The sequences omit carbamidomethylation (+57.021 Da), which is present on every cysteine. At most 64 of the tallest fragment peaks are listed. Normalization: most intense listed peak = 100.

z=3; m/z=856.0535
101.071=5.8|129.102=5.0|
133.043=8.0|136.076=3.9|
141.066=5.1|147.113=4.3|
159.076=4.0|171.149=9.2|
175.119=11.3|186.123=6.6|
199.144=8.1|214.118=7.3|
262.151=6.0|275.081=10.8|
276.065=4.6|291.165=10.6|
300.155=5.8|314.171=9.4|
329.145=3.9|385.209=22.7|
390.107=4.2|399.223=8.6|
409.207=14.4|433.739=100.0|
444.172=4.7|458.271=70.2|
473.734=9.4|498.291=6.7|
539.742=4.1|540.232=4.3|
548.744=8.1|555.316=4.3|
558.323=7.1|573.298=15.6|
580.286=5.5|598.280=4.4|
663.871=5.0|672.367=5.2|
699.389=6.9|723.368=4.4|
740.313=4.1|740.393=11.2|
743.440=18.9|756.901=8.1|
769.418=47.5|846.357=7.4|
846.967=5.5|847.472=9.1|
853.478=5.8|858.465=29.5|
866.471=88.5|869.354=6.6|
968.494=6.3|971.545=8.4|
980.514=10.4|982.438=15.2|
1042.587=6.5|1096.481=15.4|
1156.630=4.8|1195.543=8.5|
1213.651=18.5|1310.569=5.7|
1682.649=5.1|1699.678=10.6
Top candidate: GTQGVHCEINVDDCNPPVDPVSR with an M+1 precursor, probability 0.90
Elemental formula: C104H165N33O39S2 | Share of listed intensity explained: 69% | Bonds covered: 16 of 22 | Protein's organism: Homo sapiens | Measured neutral mass: 2565.139 Da (M+1 peak) | Residues the ladder does not order: G1-T2, Q3-H6, D13-C14, P20-V21
Marked peaks: 101.071 [imm. Q] | 133.043 [imm. C(cam)] | 141.066 [b2-H2O] | 159.076 [b2] | 175.119 [y1] | 186.123 [int NV-CO] | 214.118 [int NV] | 262.151 [y2] | 275.081 [int CN] | 276.065 [int DC] | 329.145 [int NVD] | 385.209 [y7(2+)] | 390.107 [int DCN] | 409.207 [int PPVD] | 433.739 [y8(2+)] | 444.172 [int NVDD] | 458.271 [y4] | 539.742 [b10-H2O(2+)] | 540.232 [b10-NH3(2+)] | 548.744 [b10(2+)] | 573.298 [y5] | 580.286 [b6] | 598.280 [b11(2+)] | 672.367 [y6] | 740.313 [b7] | 769.418 [y7] | 866.471 [y8] | 869.354 [b8] | 980.514 [y9] | 982.438 [b9] | 1096.481 [b10] | 1195.543 [b11] | 1310.569 [b12] | 1682.649 [b15-NH3] | 1699.678 [b15]

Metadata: Source organism: Homo sapiens. The sample: method: strong cation exchange fractionation; extract: strong cation exchange peptide fraction; fraction: SCX fraction 3. Enzyme: trypsin. Ions fragmented via HCD.